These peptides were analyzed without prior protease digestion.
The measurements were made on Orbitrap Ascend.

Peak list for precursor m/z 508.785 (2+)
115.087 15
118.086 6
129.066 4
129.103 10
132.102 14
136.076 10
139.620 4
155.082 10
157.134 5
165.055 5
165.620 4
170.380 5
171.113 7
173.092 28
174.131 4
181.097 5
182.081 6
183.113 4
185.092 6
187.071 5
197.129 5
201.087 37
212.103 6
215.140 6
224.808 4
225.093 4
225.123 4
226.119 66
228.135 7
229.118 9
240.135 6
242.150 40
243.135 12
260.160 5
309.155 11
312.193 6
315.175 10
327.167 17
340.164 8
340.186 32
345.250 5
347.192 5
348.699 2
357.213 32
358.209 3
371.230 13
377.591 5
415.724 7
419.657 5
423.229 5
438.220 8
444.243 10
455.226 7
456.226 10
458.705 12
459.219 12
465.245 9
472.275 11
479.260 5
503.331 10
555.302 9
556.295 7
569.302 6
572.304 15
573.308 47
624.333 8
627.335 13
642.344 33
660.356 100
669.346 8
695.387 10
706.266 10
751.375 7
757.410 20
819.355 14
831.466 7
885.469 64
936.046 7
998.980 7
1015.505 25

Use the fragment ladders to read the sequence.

Precursor neutral mass is 1015.555 Da (m/z 508.785, charge state 2+).

From a start of water plus a proton (19.018), the y ions read from the C-terminal end:
y1 132.102: +113.084 = L/I
y2 260.160: +128.058 = Q
y3 357.213: +97.053 = P
y4 444.243: +87.030 = S
What is left from the last y ion to MH+: 572.32 = residues left unassigned

b series, reading in from the N-terminus, initial value a proton (1.007):
b 371.230: +370.223 = residues left unassigned
b 472.275: +101.045 = T
b 660.356: +188.081 = a gap that could be G + M, or S + T
b 757.410: +97.054 = P
b 885.469: +128.059 = Q
Step from the last b ion to MH+ less water: 113.08 = L/I

Across the two ladders, b 472.275 to the complement of y 444.243: 101.05 = T

Result: {370.223}TTSPQL, incomplete where a mass is shown. L = Leu or Ile.

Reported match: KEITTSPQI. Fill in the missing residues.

Gap 370.223 -> KEI (370.222)
The whole peptide comes to 1015.555 Da, against 1015.555 measured.

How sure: 0.99
Annotation: {"132.102": "y1", "240.135": "b2-H2O", "242.150": "y2-H2O", "243.135": "y2-NH3", "260.160": "y2", "340.186": "y3-NH3", "357.213": "y3", "371.230": "b3", "444.243": "y4", "472.275": "b4", "556.295": "b5-NH3", "642.344": "b6-H2O", "660.356": "b6", "757.410": "b7", "885.469": "b8"}